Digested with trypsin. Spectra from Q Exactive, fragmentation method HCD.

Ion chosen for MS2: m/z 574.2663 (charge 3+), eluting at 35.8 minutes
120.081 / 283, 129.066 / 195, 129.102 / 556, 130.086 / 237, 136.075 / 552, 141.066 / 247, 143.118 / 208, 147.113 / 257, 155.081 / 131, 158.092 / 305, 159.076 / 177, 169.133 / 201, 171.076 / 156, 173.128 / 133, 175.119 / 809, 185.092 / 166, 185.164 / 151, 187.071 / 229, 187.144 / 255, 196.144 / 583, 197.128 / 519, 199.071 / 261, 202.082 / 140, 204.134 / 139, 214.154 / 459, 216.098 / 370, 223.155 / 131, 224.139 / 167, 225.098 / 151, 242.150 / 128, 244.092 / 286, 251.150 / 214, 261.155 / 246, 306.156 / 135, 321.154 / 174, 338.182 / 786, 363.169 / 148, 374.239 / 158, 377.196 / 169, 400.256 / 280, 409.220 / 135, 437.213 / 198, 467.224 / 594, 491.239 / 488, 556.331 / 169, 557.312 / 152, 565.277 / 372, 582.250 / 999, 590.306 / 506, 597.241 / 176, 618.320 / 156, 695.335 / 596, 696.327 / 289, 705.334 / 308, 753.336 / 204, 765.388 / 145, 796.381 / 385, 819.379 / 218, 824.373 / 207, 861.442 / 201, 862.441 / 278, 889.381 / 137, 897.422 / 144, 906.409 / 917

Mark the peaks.
175.119 -> y1 +R | 338.182 -> y2 +Y | 467.224 -> y3 +E | 582.250 -> y4 +D | 695.335 -> y5 +L | 796.381 -> y6 +T | 897.422 -> y7 +T | 187.071 -> b2 +GE | 437.213 -> b4 +LH | 597.241 -> b5 +C[Carbamidomethyl] | 753.336 -> b7 +VG | 824.373 -> b8 +A | 158.092 -> y1-NH3 | 321.154 -> y2-NH3 | 159.076 -> a2 | 409.220 -> a4 | 136.075 -> imm. Y

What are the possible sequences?
GELHC[Carbamidomethyl]VGATTLDEYR (confidence 90%)

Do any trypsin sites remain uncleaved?
No, none.